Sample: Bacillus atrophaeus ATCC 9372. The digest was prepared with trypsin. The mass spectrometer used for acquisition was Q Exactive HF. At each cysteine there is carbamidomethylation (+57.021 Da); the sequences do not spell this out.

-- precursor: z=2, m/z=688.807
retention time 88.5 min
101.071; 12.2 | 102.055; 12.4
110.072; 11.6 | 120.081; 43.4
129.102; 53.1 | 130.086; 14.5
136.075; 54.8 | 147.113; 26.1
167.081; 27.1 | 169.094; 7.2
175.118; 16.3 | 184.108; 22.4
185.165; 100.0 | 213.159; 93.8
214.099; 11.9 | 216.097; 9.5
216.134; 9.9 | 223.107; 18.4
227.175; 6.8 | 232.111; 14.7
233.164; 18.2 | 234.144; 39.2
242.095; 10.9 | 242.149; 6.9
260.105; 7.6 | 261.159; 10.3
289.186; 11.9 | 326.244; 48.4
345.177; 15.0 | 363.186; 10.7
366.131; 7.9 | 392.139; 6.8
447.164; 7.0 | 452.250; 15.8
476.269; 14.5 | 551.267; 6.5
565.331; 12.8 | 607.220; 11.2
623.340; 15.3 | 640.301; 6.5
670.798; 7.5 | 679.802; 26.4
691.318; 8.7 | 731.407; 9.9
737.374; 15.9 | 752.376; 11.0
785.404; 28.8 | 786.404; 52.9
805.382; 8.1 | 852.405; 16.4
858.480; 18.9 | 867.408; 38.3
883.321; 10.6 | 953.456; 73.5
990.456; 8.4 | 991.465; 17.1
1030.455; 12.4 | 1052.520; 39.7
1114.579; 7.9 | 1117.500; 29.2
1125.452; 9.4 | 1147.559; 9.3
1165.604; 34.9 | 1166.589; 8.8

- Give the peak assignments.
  {"a1": 101.07, "immonium E": 102.06, "immonium F": 120.08, "y1-H2O": 129.10, "y1-NH3": 130.09, "immonium Y": 136.08, "y1": 147.11, "y2-H2O": 216.13, "a2": 232.11, "y2": 234.14, "b2-H2O": 242.10, "b2": 260.11, "y3-H2O": 345.18, "y3": 363.19, "SYD internal": 366.13, "y4": 476.27, "b5-H2O": 607.22, "y5": 623.34, "prec-H2O(2+)": 679.80, "y6": 752.38, "y7": 867.41, "b7-H2O": 883.32, "y9": 1117.50, "b9-H2O": 1125.45}

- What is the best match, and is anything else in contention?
  QMSYDEFLESK (99%)
Further peaks fit a co-eluting peptide: VILVTDGDIYAAK, 2+, precursor 689.38. Ions: b2 213.16, y3 289.19, b3 326.24, y4 452.25, y5 565.33, y8 852.41, y9 953.46, y10 1052.52, y11 1165.60